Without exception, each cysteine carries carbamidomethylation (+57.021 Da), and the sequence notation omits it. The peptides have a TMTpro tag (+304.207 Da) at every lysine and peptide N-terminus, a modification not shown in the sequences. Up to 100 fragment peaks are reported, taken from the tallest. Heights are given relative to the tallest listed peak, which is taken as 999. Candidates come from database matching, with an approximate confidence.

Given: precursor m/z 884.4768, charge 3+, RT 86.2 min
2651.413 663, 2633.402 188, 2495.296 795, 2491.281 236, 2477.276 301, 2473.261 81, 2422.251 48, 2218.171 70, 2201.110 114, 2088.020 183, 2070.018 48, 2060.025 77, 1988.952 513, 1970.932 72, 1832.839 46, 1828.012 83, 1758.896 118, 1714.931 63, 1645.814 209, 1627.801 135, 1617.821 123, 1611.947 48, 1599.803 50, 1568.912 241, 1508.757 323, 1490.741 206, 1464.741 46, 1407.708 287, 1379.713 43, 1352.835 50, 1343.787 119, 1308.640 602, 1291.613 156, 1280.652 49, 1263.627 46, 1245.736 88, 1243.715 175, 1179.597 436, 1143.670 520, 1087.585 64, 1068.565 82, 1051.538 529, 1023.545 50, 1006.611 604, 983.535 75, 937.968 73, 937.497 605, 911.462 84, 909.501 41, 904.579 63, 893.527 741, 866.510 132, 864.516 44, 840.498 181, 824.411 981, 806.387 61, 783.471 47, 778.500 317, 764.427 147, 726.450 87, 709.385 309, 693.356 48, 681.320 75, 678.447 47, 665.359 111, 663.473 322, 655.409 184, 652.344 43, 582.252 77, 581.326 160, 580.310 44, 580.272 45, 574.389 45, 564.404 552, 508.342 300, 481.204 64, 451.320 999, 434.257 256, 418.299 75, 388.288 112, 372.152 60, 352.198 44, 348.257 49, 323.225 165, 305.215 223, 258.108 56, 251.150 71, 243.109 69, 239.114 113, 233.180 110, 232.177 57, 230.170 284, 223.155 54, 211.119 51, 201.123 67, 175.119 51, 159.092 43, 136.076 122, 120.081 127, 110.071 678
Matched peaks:
ion	m/z
y1 +K	451.320
y2 +L	564.404
y3 +V	663.473
y4 +D	778.500
y5 +D	893.527
y6 +L	1006.611
y7 +H	1143.670
y9 +VT	1343.787
y12 +NQE	1714.931
y13 +L	1828.012
y16 +FQD	2218.171
b1 +E	434.257
b2 +F	581.326
b3 +Q	709.385
b4 +D	824.411
b5 +L	937.497
b6 +N	1051.538
b7 +Q	1179.597
b8 +E	1308.640
b9 +V	1407.708
b10 +T	1508.757
b11 +H	1645.814
b12 +L	1758.896
b14 +DD	1988.952
b15 +V	2088.020
b16 +L	2201.110
b8-NH3	1291.613
b10-H2O	1490.741
b11-H2O	1627.801
b14-H2O	1970.932
b15-H2O	2070.018
a5	909.501
a6	1023.545
a8	1280.652
a9	1379.713
a11	1617.821
a15	2060.025
precursor	2651.413
internal VT	201.123
internal TH-CO	211.119
internal HL-CO	223.155
internal TH	239.114
internal NQ	243.109
internal HL	251.150
internal QE	258.108
internal THL	352.198
internal NQE	372.152
internal HLDD	481.204
immonium H	110.071
immonium F	120.081
cleaved tag	305.215
What it could be:
1. EFQDLNQEVTHLDDVLK (99%)
Matched intensity: 70%; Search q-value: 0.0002; Order not fixed by the main ion series: none

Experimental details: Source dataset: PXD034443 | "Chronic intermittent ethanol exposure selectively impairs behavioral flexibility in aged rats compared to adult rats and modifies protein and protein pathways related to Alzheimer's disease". The sample is from Rattus norvegicus. Recorded for this sample: material: hippocampus; time: young adult (8 weeks old at start); tmt mix: ethanol gavage and water gavage rats; fraction: 16. Digestion of the proteins employed trypsin. Instrument used: Q Exactive HF.